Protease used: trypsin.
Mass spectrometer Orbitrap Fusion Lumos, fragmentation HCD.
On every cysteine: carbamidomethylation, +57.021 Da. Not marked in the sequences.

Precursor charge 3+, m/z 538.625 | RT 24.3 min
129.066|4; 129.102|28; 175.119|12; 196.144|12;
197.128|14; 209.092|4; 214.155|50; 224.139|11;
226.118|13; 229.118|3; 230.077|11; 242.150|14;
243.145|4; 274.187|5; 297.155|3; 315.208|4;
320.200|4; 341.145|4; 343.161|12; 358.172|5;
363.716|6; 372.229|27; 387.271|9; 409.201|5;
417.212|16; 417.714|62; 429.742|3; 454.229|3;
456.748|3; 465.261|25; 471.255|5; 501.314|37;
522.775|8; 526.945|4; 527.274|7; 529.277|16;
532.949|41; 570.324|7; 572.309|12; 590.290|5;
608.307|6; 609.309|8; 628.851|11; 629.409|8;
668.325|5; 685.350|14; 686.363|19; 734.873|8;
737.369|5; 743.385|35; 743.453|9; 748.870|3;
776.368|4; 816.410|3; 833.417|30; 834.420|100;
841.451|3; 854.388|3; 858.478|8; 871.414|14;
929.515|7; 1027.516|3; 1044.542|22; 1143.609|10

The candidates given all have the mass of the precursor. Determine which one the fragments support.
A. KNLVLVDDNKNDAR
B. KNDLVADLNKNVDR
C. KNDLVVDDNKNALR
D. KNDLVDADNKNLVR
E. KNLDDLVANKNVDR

Select D (KNDLVDADNKNLVR). b and y ions matched: 5 for A, 14 for B, 12 for C, 25 for D and 7 for E.

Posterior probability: 99%
Interpreted peaks: 175.119 y1; 226.118 b2-NH3; 229.118 int. DL; 230.077 int. ND; 243.145 b2; 274.187 y2; 315.208 y5++; 341.145 b3-NH3; 343.161 int. NDL; 358.172 b3; 363.716 y6-NH3++; 372.229 y6++; 387.271 y3; 429.742 y7++; 454.229 b4-NH3; 456.748 y8-NH3++; 465.261 y8++; 471.255 b4; 501.314 y4; 522.775 y9++; 532.949 p-NH3+++; 570.324 b5; 572.309 y10++; 628.851 y11++; 629.409 y5; 668.325 b6-NH3; 685.350 b6; 686.363 y12++; 734.873 y13-NH3++; 743.385 y13++; 743.453 y6; 841.451 y7-NH3; 854.388 b8-NH3; 858.478 y7; 871.414 b8; 929.515 y8; 1027.516 y9-NH3; 1044.542 y9; 1143.609 y10